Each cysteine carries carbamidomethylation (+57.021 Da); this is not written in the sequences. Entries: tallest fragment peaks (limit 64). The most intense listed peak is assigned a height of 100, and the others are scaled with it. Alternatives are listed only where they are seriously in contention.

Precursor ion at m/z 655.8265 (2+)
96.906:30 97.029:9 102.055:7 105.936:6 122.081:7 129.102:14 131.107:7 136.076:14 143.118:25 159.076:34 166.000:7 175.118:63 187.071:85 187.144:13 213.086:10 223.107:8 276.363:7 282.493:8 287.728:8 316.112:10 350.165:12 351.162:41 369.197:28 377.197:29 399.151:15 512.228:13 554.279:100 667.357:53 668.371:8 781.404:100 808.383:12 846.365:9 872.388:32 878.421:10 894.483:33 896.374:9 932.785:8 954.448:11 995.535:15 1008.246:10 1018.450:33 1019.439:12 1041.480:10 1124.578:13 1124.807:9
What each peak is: 554.279 = y5+; 781.404 = y7+; 187.071 = b2+; 175.118 = y1+; 667.357 = y6+; 159.076 = a2+; 894.483 = y8+; 369.197 = y3+; 399.151 = b4-H2O+; 995.535 = y9+; 512.228 = b5-H2O+; 1124.578 = y10+; 316.112 = b3+; 102.055 = Imm-E
ID: GEETLNLGQGHR, confident, 99%
Modified residues: none
Mass error: +0.7 ppm
Bond coverage: 8 of 11
Stretches of unproven order: G1-E2, G8-Q9, G10-H11

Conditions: Taxonomy: Phormidium sp. OSCR. The sample: material: cell pellet; treatment: 13C-bicarbonate (2% 13C); setting: stirred photobioreactor, 16:8 h light:dark. Protease for the digest: trypsin. Peptides were fragmented with HCD and the spectra were recorded on Q Exactive.